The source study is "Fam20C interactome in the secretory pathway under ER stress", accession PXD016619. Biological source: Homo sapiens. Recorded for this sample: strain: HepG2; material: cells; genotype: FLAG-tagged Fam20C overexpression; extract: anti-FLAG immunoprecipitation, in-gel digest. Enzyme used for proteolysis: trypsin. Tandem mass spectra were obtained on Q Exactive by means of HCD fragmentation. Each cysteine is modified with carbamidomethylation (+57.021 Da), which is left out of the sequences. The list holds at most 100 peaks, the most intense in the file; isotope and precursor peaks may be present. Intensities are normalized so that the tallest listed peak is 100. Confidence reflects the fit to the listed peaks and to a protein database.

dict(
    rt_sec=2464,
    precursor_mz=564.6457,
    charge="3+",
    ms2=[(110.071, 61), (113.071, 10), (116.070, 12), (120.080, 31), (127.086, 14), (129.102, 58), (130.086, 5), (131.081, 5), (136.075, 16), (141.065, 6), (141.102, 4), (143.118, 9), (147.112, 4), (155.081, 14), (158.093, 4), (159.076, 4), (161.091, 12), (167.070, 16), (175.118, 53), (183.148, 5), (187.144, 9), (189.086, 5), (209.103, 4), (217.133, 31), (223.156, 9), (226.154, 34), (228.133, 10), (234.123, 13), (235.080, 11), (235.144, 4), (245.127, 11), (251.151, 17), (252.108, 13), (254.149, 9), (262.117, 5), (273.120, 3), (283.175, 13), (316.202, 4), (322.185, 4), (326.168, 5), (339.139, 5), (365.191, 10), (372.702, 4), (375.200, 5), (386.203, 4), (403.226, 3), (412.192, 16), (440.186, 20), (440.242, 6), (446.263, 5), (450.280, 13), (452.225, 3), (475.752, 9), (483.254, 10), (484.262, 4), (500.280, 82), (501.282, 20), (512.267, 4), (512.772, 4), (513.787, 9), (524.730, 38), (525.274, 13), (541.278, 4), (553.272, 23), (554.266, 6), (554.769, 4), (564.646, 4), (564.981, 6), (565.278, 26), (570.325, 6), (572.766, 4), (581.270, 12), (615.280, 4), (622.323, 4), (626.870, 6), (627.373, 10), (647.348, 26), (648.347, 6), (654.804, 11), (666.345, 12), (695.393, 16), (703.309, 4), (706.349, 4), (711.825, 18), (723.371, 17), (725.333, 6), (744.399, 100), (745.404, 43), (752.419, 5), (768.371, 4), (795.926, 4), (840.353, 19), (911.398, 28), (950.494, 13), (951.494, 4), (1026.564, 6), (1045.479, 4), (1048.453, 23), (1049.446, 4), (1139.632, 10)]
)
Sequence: TSNHLLGPKPFPLDR
P(correct): 99%
Alternative assignments: none in contention
Calculated monoisotopic mass: 1690.9155 Da
Precursor mass error: -0.1 ppm
Bond coverage: 12 of 14
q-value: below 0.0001
Protein: Origin recognition complex subunit 5 (ORC5, O43913)
Protein's organism: Homo sapiens
Neutral mass: 1690.915 Da
Order not fixed by the main ion series: P8-K9, L13-D14
Peak labels:
Imm-H: 110.071
Imm-F: 120.080
internal-GP-CO: 127.086
internal-GP: 155.081
y1-NH3: 158.093
a2: 161.091
y1: 175.118
b2: 189.086
internal-PF-CO: 217.133
internal-PK: 226.154
internal-PF: 245.127
internal-HL: 251.151
internal-NH: 252.108
y2-NH3: 273.120
internal-GPK: 283.175
internal-PLD: 326.168
internal-SNH: 339.139
internal-NHL: 365.191
y6^2+: 372.702
y3-NH3: 386.203
y3: 403.226
a4: 412.192
b4: 440.186
internal-SNHL: 452.225
y4-NH3: 483.254
y4: 500.280
y4 M+1: 501.282
y9^2+: 513.787
a5: 525.274
b5: 553.272
y10^2+: 570.325
y11^2+: 626.870
y5: 647.348
y5 M+1: 648.347
b6: 666.345
y12^2+: 695.393
b7-NH3: 706.349
b7: 723.371
y6: 744.399
y6 M+1: 745.404
y13^2+: 752.419
y14^2+: 795.926
y9: 1026.564